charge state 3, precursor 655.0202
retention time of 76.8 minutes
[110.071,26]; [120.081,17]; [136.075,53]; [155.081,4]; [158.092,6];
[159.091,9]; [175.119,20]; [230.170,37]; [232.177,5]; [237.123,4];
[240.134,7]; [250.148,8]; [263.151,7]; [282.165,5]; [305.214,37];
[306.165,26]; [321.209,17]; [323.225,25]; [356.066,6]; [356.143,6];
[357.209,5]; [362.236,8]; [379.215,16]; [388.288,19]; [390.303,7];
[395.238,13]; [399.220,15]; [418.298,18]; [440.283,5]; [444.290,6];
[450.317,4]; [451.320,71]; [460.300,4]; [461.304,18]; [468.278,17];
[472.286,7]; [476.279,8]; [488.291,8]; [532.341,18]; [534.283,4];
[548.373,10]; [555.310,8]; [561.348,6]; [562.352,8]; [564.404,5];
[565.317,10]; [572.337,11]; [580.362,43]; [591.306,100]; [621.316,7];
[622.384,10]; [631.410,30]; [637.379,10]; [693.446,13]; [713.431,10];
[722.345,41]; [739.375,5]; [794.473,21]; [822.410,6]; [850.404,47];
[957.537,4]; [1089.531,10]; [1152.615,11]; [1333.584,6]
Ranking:
* (+304.21)-GNDMQVGTYIEK(+304.21): almost certain, 99%
Molecular formula: C73[13C]14H141N17[15N]4O27S | Monoisotopic mass: 1962.0378 Da | Precursor error: +0.5 ppm | Bonds covered: 8 of 11 | Protein match: NADH-ubiquinone oxidoreductase 75 kDa subunit, mitochondrial (Ndufs1, Q91VD9) | Measured neutral mass: 1962.039 Da | Order not shown by the fragments: V6-Y9
Identified fragments:
imm. Y: 136.075
tag ion: 305.214
b1: 362.236
y1: 451.320
b2: 476.279
y2-H2O: 562.352
y2: 580.362
b3: 591.306
y3: 693.446
b4: 722.345
a5: 822.410
b5: 850.404
b8-H2O: 1089.531

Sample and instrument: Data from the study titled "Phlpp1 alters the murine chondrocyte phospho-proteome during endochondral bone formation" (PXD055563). Sample species: Mus musculus. The proteins were cleaved with trypsin. Source instrument: Orbitrap Fusion Lumos.